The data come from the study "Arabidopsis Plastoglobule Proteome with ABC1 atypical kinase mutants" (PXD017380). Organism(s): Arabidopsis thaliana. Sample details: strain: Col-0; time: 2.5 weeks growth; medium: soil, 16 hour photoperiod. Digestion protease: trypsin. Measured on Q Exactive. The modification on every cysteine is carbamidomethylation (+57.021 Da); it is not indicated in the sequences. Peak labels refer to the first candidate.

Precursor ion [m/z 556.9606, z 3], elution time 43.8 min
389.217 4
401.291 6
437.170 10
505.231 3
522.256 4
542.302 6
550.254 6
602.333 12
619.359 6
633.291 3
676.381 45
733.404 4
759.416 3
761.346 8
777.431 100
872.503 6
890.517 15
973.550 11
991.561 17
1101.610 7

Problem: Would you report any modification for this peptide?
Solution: Yes, this peptide carries dioxidation on W11.

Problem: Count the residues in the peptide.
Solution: 14 amino acid residues.

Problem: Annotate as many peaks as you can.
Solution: y3 (401.291) | y4 (619.359) | y5 (676.381) | y6 (777.431) | y6^2+ (389.217) | y7 (890.517) | y8 (991.561) | b4 (437.170) | b5 (550.254) | y4-NH3 (602.333) | y6-H2O (759.416) | y7-H2O (872.503) | y8-H2O (973.550) | y9-H2O (1101.610) | b7-H2O (761.346) | a5 (522.256)

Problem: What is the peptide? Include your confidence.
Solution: SGYELQTLTGW[Dioxidation]LLR [90%]

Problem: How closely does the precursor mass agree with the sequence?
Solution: +4.8 ppm, based on a calculated m/z of 556.9579.